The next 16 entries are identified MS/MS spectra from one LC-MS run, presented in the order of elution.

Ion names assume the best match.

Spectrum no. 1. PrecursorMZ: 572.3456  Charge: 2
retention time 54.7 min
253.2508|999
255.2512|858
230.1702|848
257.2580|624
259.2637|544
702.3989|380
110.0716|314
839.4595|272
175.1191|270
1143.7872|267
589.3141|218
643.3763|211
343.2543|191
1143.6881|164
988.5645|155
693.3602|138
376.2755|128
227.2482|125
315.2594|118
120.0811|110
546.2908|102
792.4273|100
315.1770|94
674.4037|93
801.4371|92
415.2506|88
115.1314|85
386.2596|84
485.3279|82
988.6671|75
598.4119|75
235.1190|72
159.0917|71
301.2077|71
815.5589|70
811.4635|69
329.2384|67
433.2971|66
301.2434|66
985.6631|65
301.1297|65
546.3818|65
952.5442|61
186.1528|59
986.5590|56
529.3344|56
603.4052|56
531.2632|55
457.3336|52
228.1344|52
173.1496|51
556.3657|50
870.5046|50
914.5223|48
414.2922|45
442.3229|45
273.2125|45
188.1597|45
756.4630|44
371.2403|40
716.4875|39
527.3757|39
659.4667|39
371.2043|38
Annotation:
y1 +R	175.1191
y6	801.4371
b1 +(+229.16)-I	343.2543
b2 +W	529.3344
b3 +N	643.3763
b4 +I	756.4630
b5 +N	870.5046
y3-NH3	371.2043
b6-NH3	952.5442
a1	315.2594
precursor	1143.6881
immonium W	159.0917
cleaved tag	230.1702
Call: (+229.16)-IWNINVR
ID confidence: probable
Alternatives: none in contention

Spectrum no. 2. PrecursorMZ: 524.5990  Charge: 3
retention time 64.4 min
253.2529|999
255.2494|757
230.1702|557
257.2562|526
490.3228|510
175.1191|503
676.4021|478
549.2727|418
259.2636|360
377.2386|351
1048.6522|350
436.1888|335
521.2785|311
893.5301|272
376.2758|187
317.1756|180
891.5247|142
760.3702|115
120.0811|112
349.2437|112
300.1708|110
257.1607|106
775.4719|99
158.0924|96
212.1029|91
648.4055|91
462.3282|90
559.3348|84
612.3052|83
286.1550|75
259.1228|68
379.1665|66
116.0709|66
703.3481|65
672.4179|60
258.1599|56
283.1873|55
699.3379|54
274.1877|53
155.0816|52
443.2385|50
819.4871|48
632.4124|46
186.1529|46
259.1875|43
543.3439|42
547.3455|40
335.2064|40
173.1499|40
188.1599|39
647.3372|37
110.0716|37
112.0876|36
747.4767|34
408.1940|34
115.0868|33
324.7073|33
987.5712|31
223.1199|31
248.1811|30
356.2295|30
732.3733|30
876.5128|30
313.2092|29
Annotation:
y1 +K[+229.1629]	376.2758
y3 +SC[+45.9877]	612.3052
y4 +S	699.3379
b1 +[+229.1629]-C[+45.9877]	379.1665
b2 +G	436.1888
b3 +I	549.2727
b5 +PG	703.3481
b6 +G	760.3702
a2	408.1940
a3	521.2785
a6	732.3733
cleaved tag	230.1702
Call: [+229.1629]-C[+45.9877]GIPGGLSSC[+45.9877]K[+229.1629]
ID confidence: probable
Alternatives: none in contention

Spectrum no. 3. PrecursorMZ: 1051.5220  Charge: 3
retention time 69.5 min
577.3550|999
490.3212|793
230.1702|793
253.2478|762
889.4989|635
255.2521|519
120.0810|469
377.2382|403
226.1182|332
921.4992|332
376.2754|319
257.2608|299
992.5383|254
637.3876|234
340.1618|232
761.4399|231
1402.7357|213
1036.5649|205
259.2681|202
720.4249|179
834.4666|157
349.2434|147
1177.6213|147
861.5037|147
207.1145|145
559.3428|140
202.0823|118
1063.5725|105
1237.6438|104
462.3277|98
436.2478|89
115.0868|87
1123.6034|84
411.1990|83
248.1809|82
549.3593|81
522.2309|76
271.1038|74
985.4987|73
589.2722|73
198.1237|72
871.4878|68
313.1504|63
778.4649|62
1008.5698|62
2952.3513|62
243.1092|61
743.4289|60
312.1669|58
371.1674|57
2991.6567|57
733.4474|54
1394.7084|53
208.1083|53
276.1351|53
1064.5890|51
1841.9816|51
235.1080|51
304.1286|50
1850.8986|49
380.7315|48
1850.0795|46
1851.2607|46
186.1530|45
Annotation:
y1 +K(+229.16)	376.2754
y3 +FN	637.3876
y6 +SNM(+15.99)	985.4987
b1 +(+229.16)-F	377.2382
b2 +L	490.3212
b3 +S	577.3550
b5 +PS	761.4399
b6 +Q	889.4989
b7 +F	1036.5649
b8 +S	1123.6034
b9 +N	1237.6438
y4-CH4SO	720.4249
y5-CH4SO	834.4666
y6-CH4SO	921.4992
y7-CH4SO	992.5383
y8-CH4SO	1063.5725
y9-CH4SO	1177.6213
y11-CH4SO	1402.7357
b3-H2O	559.3428
b5-H2O	743.4289
b6-H2O	871.4878
a1	349.2434
a2	462.3277
a3	549.3593
a5	733.4474
a6	861.5037
a7	1008.5698
internal QP-CO	198.1237
internal SN	202.0823
internal FS-CO	207.1145
internal QP	226.1182
internal FS	235.1080
internal QN	243.1092
internal QF	276.1351
internal PSQ	313.1504
internal PQN	340.1618
internal PQNA	411.1990
immonium F	120.0810
cleaved tag	230.1702
Call: (+229.16)-FLSPSQFSNSSFQPQNAASNM(+15.99)FNK(+229.16)
ID confidence: probable
Alternatives: none in contention

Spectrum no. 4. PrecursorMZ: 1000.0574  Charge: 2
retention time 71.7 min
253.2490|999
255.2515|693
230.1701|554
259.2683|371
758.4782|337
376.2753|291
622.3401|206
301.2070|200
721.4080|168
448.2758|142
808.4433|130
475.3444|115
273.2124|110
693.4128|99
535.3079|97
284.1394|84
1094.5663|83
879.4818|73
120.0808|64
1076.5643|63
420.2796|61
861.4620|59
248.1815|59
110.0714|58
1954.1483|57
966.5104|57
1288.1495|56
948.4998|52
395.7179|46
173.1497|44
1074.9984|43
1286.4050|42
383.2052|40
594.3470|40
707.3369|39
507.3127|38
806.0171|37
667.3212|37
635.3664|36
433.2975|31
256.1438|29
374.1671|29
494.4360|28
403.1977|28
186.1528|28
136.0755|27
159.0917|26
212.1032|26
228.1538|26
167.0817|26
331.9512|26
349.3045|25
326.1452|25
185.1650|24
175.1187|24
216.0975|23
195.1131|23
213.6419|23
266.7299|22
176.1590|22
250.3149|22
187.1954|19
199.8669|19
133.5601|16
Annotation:
y1 +K(+229.16)	376.2753
y2 +V	475.3444
y4 +PW	758.4782
b1 +(+229.16)-A	301.2070
b2 +F	448.2758
b3 +S	535.3079
b4 +S	622.3401
b5 +V	721.4080
b6 +S	808.4433
b7 +A	879.4818
b8 +S	966.5104
b9 +Q	1094.5663
b7-H2O	861.4620
b8-H2O	948.4998
b9-H2O	1076.5643
a1	273.2124
a2	420.2796
a3	507.3127
a4	594.3470
a5	693.4128
internal SASQ	374.1671
internal PWV	383.2052
immonium F	120.0808
immonium W	159.0917
cleaved tag	230.1701
Call: (+229.16)-AFSSVSASQFPWVK(+229.16)
ID confidence: secure
Alternatives: none in contention

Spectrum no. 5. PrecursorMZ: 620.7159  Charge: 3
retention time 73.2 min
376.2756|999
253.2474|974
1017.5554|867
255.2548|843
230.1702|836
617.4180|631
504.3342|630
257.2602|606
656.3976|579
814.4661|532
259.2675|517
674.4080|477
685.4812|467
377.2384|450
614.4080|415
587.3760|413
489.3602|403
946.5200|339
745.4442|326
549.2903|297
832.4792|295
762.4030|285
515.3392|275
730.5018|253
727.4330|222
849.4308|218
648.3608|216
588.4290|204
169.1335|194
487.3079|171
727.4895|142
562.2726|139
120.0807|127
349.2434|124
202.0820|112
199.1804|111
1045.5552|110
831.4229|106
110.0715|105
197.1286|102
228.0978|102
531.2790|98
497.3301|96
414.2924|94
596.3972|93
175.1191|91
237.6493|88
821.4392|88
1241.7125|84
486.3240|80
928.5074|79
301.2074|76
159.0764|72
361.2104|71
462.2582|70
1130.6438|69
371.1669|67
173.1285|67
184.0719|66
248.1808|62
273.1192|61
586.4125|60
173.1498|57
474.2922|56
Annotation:
y1 +K(+229.16)	376.2756
y2 +Q	504.3342
y3 +I	617.4180
y4 +I	730.5018
b1 +(+229.16)-F	377.2384
b2 +P	474.2922
b3 +L	587.3760
b4 +S	674.4080
b5 +A	745.4442
b6 +S	832.4792
b7 +N	946.5200
b8 +A	1017.5554
b9 +L	1130.6438
y2-H2O	486.3240
y2-NH3	487.3079
b4-H2O	656.3976
b5-H2O	727.4330
b6-H2O	814.4661
b7-H2O	928.5074
a1	349.2434
internal SA	159.0764
internal SN-H2O	184.0719
internal SN	202.0820
internal ASN	273.1192
immonium F	120.0807
cleaved tag	230.1702
Call: (+229.16)-FPLSASNALIIQK(+229.16)
ID confidence: secure
Alternatives: none in contention

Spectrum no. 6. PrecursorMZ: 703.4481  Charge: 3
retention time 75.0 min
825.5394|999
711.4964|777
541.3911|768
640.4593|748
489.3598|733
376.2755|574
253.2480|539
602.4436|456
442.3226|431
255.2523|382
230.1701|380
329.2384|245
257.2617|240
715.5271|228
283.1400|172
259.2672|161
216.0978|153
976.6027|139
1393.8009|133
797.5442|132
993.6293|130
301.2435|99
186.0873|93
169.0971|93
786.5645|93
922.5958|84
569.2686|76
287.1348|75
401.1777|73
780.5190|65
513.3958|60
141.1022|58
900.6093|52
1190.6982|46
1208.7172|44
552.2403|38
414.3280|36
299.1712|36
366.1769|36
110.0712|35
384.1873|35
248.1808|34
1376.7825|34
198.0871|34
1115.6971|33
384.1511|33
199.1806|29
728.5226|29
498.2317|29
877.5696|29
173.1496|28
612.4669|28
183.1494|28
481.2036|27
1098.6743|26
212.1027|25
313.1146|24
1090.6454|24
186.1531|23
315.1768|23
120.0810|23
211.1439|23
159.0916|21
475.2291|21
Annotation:
y1 +K(+229.16)	376.2755
y2 +L	489.3598
y3 +I	602.4436
y4 +L	715.5271
y5 +A	786.5645
y6 +N	900.6093
y8 +NT	1115.6971
b1 +(+229.16)-V	329.2384
b2 +L	442.3226
b3 +V	541.3911
b4 +V	640.4593
b5 +A	711.4964
b6 +N	825.5394
b7 +P	922.5958
b8 +A	993.6293
b10 +NT	1208.7172
b12 +NA	1393.8009
y8-NH3	1098.6743
b8-NH3	976.6027
b9-NH3	1090.6454
b10-H2O	1190.6982
b12-NH3	1376.7825
a1	301.2435
a2	414.3280
a3	513.3958
a4	612.4669
a6	797.5442
internal PA-CO	141.1022
internal PA	169.0971
internal AN	186.0873
internal NT-H2O	198.0871
internal NP	212.1027
internal NT	216.0978
internal ANP	283.1400
internal ANT	287.1348
internal NAL	299.1712
internal PANT	384.1873
internal ANTN	401.1777
internal PANTN	498.2317
internal PANTNA	569.2686
cleaved tag	230.1701
Call: (+229.16)-VLVVANPANTNALILK(+229.16)
ID confidence: secure
Alternatives: none in contention

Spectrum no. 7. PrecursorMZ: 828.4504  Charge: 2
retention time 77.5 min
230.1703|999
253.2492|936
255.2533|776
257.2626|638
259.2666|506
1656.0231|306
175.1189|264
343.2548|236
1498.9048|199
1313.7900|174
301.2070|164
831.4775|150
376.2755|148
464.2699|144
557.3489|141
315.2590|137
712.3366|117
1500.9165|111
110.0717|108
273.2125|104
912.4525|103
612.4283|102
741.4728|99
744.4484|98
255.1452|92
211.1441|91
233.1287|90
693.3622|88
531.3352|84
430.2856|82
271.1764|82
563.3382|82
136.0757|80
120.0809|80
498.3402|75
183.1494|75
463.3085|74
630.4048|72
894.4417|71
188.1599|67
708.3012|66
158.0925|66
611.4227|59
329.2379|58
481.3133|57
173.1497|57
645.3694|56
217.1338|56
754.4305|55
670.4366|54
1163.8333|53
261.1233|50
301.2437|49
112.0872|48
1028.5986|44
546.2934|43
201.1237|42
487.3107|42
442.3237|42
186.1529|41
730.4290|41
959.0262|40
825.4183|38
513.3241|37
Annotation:
y1 +R	175.1189
y5	645.3694
y7 +SV	831.4775
b1 +[+229.1629]-A	301.2070
b2 +Y	464.2699
b3 +V	563.3382
b4 +C[+45.9877]	712.3366
b5 +L	825.4183
b6 +S	912.4525
y1-NH3	158.0925
y2-NH3	255.1452
b6-H2O	894.4417
a1	273.2125
immonium R-NH3	112.0872
immonium Y	136.0757
cleaved tag	230.1703
Call: [+229.1629]-AYVC[+45.9877]LSVPYLPR
ID confidence: probable
Alternatives: none in contention

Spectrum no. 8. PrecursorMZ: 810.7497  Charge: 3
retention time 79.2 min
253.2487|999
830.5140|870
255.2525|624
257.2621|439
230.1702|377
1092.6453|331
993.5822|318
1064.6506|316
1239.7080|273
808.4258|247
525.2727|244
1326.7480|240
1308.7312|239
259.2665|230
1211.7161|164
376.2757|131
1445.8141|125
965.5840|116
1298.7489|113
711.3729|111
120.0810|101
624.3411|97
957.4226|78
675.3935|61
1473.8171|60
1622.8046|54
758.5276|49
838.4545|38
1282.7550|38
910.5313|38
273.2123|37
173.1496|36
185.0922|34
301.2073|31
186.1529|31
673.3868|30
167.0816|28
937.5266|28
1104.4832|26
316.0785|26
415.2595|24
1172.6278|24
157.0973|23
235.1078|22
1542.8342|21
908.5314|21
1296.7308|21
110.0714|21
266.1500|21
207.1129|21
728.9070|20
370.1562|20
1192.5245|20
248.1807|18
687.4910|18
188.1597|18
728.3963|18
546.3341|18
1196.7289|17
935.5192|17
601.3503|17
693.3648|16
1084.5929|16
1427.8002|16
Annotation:
y1 +K[+229.1629]	376.2757
y2 +C[+45.9877]	525.2727
y3 +V	624.3411
y4 +S	711.3729
y5 +P	808.4258
y6 +C[+45.9877]	957.4226
y7 +F	1104.4832
b1 +[+229.1629]-A	301.2073
b4 +GK[+229.1629]D	830.5140
b5 +Y	993.5822
b6 +V	1092.6453
b7 +F	1239.7080
b8 +S	1326.7480
b9 +F	1473.8171
b10 +C[+45.9877]	1622.8046
y4-H2O	693.3648
b8-H2O	1308.7312
a1	273.2123
a3	687.4910
a5	965.5840
a6	1064.6506
a7	1211.7161
a8	1298.7489
a9	1445.8141
internal PS-CO	157.0973
internal PS-H2O	167.0816
internal PS	185.0922
internal FS-CO	207.1129
internal FS	235.1078
immonium F	120.0810
cleaved tag	230.1702
Call: [+229.1629]-AGK[+229.1629]DYVFSFC[+45.9877]PSVC[+45.9877]K[+229.1629]
ID confidence: probable
Alternatives: none in contention

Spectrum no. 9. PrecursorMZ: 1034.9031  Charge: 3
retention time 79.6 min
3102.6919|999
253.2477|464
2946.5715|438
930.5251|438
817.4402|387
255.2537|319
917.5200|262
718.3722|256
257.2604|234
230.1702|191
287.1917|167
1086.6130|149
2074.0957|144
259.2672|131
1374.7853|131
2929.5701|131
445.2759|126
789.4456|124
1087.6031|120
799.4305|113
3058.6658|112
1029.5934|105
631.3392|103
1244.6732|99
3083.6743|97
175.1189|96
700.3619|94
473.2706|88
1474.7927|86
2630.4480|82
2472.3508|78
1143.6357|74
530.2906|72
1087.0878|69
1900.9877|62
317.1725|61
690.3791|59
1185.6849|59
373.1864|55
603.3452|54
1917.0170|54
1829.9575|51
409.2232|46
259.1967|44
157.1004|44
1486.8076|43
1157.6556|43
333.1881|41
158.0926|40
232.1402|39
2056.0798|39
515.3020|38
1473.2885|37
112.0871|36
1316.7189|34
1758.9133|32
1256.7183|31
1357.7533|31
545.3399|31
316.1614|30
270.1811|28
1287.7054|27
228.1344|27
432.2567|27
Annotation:
y1 +R	175.1189
y2 +G	232.1402
y3 +T	333.1881
y4 +V	432.2567
y5 +L	545.3399
y8 +PFQ	917.5200
y12	1374.7853
y20	2074.0957
y21^2 +V	1087.0878
y22^2 +I	1143.6357
y24 +SV	2472.3508
b1 +(+229.16)-G	287.1917
b2 +W	473.2706
b3 +G	530.2906
b4 +T	631.3392
b5 +S	718.3722
b6 +V	817.4402
b7 +I	930.5251
b8 +V	1029.5934
b9 +G	1086.6130
b10 +V	1185.6849
b11 +A	1256.7183
y1-NH3	158.0926
y3-NH3	316.1614
y11-NH3	1244.6732
y12-NH3	1357.7533
y13-NH3	1486.8076
y16-NH3	1758.9133
y17-NH3	1829.9575
y18-NH3	1900.9877
y20-H2O	2056.0798
b5-H2O	700.3619
b6-H2O	799.4305
a1	259.1967
a2	445.2759
a4	603.3452
a5	690.3791
a6	789.4456
precursor	3102.6919
internal GVA	228.1344
internal IVG	270.1811
internal PFQ	373.1864
immonium R-NH3	112.0871
cleaved tag	230.1702
Call: (+229.16)-GWGTSVIVGVAASGQEISTRPFQLVTGR
ID confidence: secure
Alternatives: none in contention

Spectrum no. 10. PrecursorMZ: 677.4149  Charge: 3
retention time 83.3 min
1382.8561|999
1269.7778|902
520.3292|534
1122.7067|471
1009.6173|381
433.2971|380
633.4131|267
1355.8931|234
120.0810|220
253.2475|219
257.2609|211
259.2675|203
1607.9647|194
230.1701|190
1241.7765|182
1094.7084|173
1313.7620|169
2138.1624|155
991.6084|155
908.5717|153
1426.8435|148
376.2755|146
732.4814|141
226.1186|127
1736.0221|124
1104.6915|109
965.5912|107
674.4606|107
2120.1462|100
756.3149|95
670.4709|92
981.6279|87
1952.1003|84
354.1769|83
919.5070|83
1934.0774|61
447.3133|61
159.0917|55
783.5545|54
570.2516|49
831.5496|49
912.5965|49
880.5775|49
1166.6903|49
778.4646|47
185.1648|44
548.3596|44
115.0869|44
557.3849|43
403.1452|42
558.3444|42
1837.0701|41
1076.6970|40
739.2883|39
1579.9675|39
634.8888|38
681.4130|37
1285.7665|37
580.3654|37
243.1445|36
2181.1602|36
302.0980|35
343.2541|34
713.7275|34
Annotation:
y1 +K(+229.16)	376.2755
y2 +A	447.3133
y3 +T	548.3596
b1 +(+229.16)-L	343.2541
b3 +IT	557.3849
b4 +L	670.4709
b5 +L	783.5545
b6 +E	912.5965
cleaved tag	230.1701
Call: (+229.16)-LITLLEQINSQTAK(+229.16)
ID confidence: probable
Alternatives: none in contention

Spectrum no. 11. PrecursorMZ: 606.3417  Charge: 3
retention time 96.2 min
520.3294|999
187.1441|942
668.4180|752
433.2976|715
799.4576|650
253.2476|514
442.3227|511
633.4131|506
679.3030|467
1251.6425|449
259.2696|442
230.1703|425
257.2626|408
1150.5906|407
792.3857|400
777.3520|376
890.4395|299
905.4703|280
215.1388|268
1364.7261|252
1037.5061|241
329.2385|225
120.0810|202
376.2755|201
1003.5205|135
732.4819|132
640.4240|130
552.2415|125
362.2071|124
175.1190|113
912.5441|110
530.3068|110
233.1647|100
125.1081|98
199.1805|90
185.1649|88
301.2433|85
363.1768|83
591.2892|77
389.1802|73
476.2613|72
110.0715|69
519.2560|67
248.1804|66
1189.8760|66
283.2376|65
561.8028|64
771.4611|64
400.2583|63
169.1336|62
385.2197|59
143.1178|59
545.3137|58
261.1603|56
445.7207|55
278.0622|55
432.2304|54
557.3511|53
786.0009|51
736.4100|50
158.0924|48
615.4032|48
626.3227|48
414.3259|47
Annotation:
y1 +R	175.1190
y4 +QNL	530.3068
y5 +C[+45.9877]	679.3030
y6 +I	792.3857
y7 +L	905.4703
b1 +[+229.1629]-V	329.2385
b2 +L	442.3227
b4 +PE	668.4180
b5 +M	799.4576
b6 +I	912.5441
y1-NH3	158.0924
y3-NH3	385.2197
a1	301.2433
a2	414.3259
a4	640.4240
a5	771.4611
cleaved tag	230.1703
Call: [+229.1629]-VLPEMILIC[+45.9877]QNLR
ID confidence: probable
Alternatives: none in contention

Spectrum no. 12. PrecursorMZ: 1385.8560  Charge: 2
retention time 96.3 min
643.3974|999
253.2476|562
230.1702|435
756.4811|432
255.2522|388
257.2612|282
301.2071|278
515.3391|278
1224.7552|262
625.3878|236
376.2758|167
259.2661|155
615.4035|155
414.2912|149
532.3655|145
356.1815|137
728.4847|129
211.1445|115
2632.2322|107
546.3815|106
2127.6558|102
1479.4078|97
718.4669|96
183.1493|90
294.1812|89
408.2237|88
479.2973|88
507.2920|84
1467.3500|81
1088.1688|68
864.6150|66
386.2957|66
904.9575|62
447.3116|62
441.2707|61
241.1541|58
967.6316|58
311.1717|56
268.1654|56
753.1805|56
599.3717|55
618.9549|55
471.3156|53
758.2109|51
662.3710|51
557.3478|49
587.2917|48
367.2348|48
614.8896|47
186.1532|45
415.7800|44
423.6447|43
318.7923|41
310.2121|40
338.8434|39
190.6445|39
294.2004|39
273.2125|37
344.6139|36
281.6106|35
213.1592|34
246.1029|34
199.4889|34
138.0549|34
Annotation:
y1 +K(+229.16)	376.2758
y2 +A	447.3116
y3 +V	546.3815
y5 +TA	718.4669
y10	1224.7552
b1 +(+229.16)-A	301.2071
b2 +L	414.2912
b3 +T	515.3391
b4 +Q	643.3974
b5 +I	756.4811
b4-H2O	625.3878
a1	273.2125
a2	386.2957
a4	615.4035
a5	728.4847
internal GPL	268.1654
internal PPV	294.1812
internal PLV	310.2121
internal PVN	311.1717
internal PLVG	367.2348
internal PPVN	408.2237
internal PPVNV	507.2920
cleaved tag	230.1702
Call: (+229.16)-ALTQIPLVGPLLTPPVNVTAVAK(+229.16)
ID confidence: probable
Alternatives: none in contention

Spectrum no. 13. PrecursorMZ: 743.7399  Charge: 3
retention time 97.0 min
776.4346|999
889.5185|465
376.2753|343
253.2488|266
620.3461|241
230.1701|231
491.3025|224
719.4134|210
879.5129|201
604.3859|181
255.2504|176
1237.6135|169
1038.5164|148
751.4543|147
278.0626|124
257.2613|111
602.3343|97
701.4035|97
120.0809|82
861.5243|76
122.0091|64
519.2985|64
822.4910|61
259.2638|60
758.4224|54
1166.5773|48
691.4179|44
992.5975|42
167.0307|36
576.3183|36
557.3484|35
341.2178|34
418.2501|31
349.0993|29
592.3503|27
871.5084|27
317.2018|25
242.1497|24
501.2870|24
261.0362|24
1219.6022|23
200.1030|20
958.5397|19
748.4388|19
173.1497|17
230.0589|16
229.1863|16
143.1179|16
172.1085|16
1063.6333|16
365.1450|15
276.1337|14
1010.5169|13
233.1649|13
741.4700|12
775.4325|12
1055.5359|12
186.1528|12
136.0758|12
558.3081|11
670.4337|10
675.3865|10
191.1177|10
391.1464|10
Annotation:
y1 +K[+229.1629]	376.2753
y2 +D	491.3025
y3 +L	604.3859
y4 +F	751.4543
y5 +A	822.4910
y6 +G	879.5129
y7 +L	992.5975
y8 +A	1063.6333
b1 +[+229.1629]-S	317.2018
b2 +T	418.2501
b3 +T	519.2985
b4 +T	620.3461
b5 +V	719.4134
b6 +G	776.4346
b7 +L	889.5185
b8 +C[+45.9877]	1038.5164
b9 +Q	1166.5773
b10 +A	1237.6135
b3-H2O	501.2870
b4-H2O	602.3343
b5-H2O	701.4035
b6-H2O	758.4224
b7-H2O	871.5084
b10-H2O	1219.6022
a4	592.3503
a5	691.4179
a6	748.4388
a7	861.5243
a8	1010.5169
internal QA-CO	172.1085
internal QA	200.1030
internal ALG	242.1497
internal GAF	276.1337
internal C[+45.9877]Q	278.0626
internal C[+45.9877]QA	349.0993
internal LC[+45.9877]Q	391.1464
immonium F	120.0809
cleaved tag	230.1701
Call: [+229.1629]-STTTVGLC[+45.9877]QALGAFLDK[+229.1629]
ID confidence: probable
Alternatives: none in contention

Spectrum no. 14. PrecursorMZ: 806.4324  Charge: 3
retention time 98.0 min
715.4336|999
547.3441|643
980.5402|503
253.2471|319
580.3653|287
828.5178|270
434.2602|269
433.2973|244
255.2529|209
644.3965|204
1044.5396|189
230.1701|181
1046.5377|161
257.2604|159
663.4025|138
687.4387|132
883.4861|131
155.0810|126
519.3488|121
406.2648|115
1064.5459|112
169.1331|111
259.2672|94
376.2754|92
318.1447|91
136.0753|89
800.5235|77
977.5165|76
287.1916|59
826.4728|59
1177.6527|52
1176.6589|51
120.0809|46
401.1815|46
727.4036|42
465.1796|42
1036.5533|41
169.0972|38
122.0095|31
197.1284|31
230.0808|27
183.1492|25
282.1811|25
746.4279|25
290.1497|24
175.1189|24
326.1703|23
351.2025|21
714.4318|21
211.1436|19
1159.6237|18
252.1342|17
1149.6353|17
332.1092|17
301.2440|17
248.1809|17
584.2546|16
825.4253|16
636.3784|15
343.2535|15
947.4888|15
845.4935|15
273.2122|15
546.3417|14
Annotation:
y1 +K[+229.1629]	376.2754
y2 +G	433.2973
y3 +F	580.3653
y4 +M[+15.9949]	727.4036
y6 +GY	947.4888
y7 +P	1044.5396
b1 +[+229.1629]-G	287.1916
b2 +F	434.2602
b3 +L	547.3441
b4 +P	644.3965
b5 +A	715.4336
b6 +I	828.5178
b7 +C[+45.9877]	977.5165
b8 +S	1064.5459
y4-CH4SO	663.4025
y6-CH4SO	883.4861
y7-CH4SO	980.5402
y9-CH4SO	1176.6589
b8-H2O	1046.5377
b9-H2O	1159.6237
a2	406.2648
a3	519.3488
a5	687.4387
a6	800.5235
a8	1036.5533
internal PG	155.0810
internal PA	169.0972
internal PV-CO	169.1331
internal LP-CO	183.1492
internal PV	197.1284
internal LP	211.1436
internal LPA	282.1811
internal PGY	318.1447
internal PVPG	351.2025
internal PGYM[+15.9949]	465.1796
immonium F	120.0809
immonium Y	136.0753
cleaved tag	230.1701
y9-CH4SO+i	1177.6527
Call: [+229.1629]-GFLPAIC[+45.9877]SLPVPGYM[+15.9949]FGK[+229.1629]
ID confidence: probable
Alternatives: none in contention

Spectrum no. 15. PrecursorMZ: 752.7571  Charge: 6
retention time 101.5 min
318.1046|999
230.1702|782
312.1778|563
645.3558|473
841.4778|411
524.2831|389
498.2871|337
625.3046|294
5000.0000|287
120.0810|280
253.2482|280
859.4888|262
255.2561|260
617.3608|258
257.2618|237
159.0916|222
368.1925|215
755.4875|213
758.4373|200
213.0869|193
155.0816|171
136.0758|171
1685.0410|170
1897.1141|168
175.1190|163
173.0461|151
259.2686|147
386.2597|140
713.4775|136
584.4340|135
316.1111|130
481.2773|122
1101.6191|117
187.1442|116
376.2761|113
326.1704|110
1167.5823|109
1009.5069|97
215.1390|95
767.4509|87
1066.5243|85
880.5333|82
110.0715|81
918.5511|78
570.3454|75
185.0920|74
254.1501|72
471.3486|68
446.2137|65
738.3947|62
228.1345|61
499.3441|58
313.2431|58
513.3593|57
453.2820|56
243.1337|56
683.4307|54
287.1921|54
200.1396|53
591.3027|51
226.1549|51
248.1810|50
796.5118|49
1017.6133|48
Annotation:
y1 +R	175.1190
y2 +H	312.1778
y5 +PTD	625.3046
y6 +L	738.3947
y9 +PSS	1009.5069
y10 +G	1066.5243
y11 +T	1167.5823
b1 +(+229.16)-G	287.1921
b3 +PN	498.2871
b4 +F	645.3558
b5 +L	758.4373
b6 +T	859.4888
b8 +LE	1101.6191
b11 +ILK(+229.16)	1685.0410
b13 +PD	1897.1141
b6-H2O	841.4778
a4	617.3608
internal PGV	254.1501
internal PDI	326.1704
internal PGVN	368.1925
internal PGVNI	481.2773
internal K(+229.16)PD	570.3454
internal ILK(+229.16)	584.4340
internal LK(+229.16)PD	683.4307
internal EILK(+229.16)	713.4775
immonium H	110.0715
immonium F	120.0810
immonium W	159.0916
cleaved tag	230.1702
Call: (+229.16)-GPNFLTLEILK(+229.16)PDIVAPGVNILAAWSGVTGPSSLPTDHR
ID confidence: probable
Alternatives: none in contention

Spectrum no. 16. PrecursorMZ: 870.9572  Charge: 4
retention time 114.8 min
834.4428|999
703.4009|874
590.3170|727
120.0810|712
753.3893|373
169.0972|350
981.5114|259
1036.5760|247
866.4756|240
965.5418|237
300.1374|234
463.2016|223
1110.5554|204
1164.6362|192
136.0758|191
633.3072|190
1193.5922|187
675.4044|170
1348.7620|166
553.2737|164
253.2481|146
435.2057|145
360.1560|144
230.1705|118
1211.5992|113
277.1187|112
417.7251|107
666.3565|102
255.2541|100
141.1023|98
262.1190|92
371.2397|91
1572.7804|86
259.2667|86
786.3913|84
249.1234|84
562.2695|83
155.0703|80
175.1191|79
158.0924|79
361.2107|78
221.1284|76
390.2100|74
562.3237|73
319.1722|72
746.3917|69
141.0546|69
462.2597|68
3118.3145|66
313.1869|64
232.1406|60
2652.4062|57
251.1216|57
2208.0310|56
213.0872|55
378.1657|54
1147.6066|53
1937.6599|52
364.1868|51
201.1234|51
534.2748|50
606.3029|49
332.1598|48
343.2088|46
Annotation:
y1 +R	175.1191
y2 +G	232.1406
y3 +S	319.1722
y4 +A	390.2100
y5 +Y	553.2737
y6 +L	666.3565
y7 +S	753.3893
y8 +L	866.4756
y9 +V	965.5418
y10 +A	1036.5760
y11 +Q	1164.6362
y13 +AI	1348.7620
b1 +(+229.16)-M	361.2107
b2 +T	462.2597
b3 +Q	590.3170
b4 +I	703.4009
b5 +M	834.4428
b6 +F	981.5114
b7 +E	1110.5554
b8 +T	1211.5992
y1-NH3	158.0924
y11-NH3	1147.6066
b8-H2O	1193.5922
a3	562.3237
a4	675.4044
internal PA-CO	141.1023
internal PA	169.0972
internal LS	201.1234
internal TF-CO	221.1284
internal TF	249.1234
internal FN	262.1190
internal FE	277.1187
internal PAM	300.1374
internal AIQ	313.1869
internal FET-H2O	360.1560
internal SLY	364.1868
internal FET	378.1657
internal PAMY	463.2016
internal PAMYV	562.2695
internal PAMYVA	633.3072
immonium F	120.0810
immonium Y	136.0758
cleaved tag	230.1705
Call: (+229.16)-MTQIMFETFNVPAMYVAIQAVLSLYASGR
ID confidence: secure
Alternatives: none in contention

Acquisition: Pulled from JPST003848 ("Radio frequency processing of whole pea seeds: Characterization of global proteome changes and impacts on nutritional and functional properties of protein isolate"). The sample was sourced from Lathyrus oleraceus subsp. oleraceus. Yellow pea seeds were treated with radio frequency processing and the protein isolate was analysed by TMT-labelled global proteomics. Runs are fractions of two TMT plexes; the mixed conditions are labelled within each run. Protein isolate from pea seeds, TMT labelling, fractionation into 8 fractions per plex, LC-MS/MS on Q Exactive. Sample conditions: material: seed protein isolate. Protein digestion was performed with trypsin. Note that the instrument was Q Exactive.